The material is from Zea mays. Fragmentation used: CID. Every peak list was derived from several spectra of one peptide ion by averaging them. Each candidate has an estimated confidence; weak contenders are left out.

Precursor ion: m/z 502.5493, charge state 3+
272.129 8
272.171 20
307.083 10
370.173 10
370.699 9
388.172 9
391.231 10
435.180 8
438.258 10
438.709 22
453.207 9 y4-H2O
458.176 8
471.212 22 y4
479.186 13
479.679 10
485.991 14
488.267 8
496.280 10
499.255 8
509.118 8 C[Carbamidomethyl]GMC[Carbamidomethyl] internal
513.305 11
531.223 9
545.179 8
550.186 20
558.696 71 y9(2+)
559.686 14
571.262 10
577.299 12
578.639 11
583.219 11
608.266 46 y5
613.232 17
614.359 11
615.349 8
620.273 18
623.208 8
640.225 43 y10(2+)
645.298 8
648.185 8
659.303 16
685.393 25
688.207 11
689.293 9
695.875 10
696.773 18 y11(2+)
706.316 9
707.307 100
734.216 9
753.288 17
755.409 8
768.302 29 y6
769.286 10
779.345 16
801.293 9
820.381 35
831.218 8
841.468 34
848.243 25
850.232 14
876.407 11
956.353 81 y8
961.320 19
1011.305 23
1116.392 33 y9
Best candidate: ILYC[Carbamidomethyl]GMC[Carbamidomethyl]HSDLH, 0.99
Mods: carbamidomethylation on C4 and carbamidomethylation on C7 | Explained intensity: 31% | Bond coverage: 7 of 11 | Order not shown by the fragments: G5-M6, S9-H12